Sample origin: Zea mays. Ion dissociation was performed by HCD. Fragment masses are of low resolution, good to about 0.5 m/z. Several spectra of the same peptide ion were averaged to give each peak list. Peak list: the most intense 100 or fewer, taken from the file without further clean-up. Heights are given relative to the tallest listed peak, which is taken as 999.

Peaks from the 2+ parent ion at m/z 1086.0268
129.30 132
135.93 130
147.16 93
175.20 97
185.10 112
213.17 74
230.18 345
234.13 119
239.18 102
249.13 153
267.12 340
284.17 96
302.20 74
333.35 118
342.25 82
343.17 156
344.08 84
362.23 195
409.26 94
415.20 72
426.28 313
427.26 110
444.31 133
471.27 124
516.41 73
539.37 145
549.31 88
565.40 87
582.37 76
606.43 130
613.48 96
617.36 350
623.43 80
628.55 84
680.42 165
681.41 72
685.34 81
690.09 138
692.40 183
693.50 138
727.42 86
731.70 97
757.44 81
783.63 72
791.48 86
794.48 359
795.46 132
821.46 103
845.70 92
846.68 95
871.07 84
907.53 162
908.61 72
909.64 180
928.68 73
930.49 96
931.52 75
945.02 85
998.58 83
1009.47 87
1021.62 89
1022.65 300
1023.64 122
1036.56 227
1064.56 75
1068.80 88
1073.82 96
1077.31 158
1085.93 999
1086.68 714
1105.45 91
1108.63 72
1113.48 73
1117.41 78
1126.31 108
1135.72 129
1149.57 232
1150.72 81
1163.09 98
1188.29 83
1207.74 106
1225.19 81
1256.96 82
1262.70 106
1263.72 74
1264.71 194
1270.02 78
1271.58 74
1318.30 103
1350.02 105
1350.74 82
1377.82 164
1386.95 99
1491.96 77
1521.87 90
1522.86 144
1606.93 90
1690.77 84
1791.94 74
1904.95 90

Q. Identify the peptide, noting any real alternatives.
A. HELGQDNIEILDTSGSEVSK
Chance of being right: 99%

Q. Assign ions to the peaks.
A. {"129.30": "y1-H2O", "147.16": "y1", "234.13": "y2", "239.18": "a2", "249.13": "b2-H2O", "267.12": "b2", "333.35": "y3", "362.23": "b3-H2O", "409.26": "a4", "549.31": "y5", "565.40": "b5", "606.43": "y6", "680.42": "b6", "681.41": "b6 M+1", "783.63": "b14++", "794.48": "y8 or b7", "907.53": "b8", "908.61": "b8 M+1", "909.64": "y9", "1022.65": "y10", "1023.64": "y10 M+1", "1036.56": "b9", "1077.31": "precursor-H2O++", "1135.72": "y11", "1149.57": "b10", "1150.72": "b10 M+1", "1262.70": "b11", "1263.72": "b11 M+1", "1264.71": "y12", "1377.82": "y13", "1491.96": "y14", "1606.93": "y15", "1791.94": "y17", "1904.95": "y18"}

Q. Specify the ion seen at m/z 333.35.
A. Peak at m/z 333.35, assigned y3: the last 3 residues (VSK), charge 1+.

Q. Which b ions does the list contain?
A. b2, b5, b6, b8, b9, b10, b11 and b14.